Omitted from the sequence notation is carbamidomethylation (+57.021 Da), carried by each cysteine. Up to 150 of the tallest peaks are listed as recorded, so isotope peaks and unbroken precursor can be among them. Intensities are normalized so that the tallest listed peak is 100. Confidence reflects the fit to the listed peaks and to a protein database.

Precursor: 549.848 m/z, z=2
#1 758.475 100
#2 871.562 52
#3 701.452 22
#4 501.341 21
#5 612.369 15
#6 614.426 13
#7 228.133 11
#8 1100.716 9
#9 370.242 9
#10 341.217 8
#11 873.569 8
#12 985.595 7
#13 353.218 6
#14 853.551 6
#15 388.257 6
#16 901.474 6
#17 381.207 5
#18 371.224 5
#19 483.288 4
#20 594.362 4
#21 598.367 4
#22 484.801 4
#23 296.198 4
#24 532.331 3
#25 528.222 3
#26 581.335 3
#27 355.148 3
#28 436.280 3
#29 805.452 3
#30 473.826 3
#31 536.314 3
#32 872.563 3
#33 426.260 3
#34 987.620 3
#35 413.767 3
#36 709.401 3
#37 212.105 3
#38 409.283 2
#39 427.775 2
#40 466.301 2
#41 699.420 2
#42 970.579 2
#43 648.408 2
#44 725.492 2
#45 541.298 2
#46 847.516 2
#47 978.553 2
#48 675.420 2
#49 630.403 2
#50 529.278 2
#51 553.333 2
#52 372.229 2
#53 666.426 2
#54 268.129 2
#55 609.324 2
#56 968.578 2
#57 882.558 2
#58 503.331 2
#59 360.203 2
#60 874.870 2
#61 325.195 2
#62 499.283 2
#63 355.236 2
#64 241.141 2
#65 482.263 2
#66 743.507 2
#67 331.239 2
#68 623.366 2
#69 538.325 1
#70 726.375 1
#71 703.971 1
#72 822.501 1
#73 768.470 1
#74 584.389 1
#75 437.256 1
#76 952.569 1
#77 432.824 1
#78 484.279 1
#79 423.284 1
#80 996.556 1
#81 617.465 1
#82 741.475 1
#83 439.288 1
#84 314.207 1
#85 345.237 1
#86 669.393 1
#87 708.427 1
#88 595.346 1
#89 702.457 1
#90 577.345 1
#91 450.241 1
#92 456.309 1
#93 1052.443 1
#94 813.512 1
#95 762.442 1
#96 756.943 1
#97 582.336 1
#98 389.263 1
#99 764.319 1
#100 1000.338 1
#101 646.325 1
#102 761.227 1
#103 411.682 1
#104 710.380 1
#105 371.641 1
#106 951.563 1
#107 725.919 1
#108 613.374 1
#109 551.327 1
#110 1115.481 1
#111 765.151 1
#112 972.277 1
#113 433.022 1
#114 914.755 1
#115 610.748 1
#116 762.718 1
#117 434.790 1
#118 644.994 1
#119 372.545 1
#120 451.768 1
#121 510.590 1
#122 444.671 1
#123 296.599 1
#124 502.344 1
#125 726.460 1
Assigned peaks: [(388.257, "y3"), (501.341, "y4"), (614.426, "y5"), (701.452, "y6"), (758.475, "y7"), (871.562, "y8"), (436.280, "y8^2"), (985.595, "y9"), (228.133, "b2"), (341.217, "b3"), (598.367, "b6"), (952.569, "b9"), (370.242, "y3-18"), (371.224, "y3-17"), (853.551, "y8-18"), (427.775, "y8-17^2"), (968.578, "y9-17"), (484.801, "y9-17^2"), (381.207, "b4-17"), (581.335, "b6-17"), (296.198, "int. SLL-18"), (314.207, "int. SLL"), (372.229, "y3-17 isotope"), (389.263, "y3 isotope"), (502.344, "y4 isotope"), (582.336, "b6-17 isotope"), (702.457, "y6 isotope"), (872.563, "y8 isotope")]
Sequence: LNIGSLLQLK (almost certain)
Modified residues: none; Elemental formula: C50H91N13O14; Precursor neutral mass: 1097.681 Da; Order taken from the database: Q8-L9

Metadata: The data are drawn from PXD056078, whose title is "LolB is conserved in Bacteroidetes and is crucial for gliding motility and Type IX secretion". The material is from Flavobacterium johnsoniae. Enzyme: trypsin. Analysis was carried out on timsTOF Pro.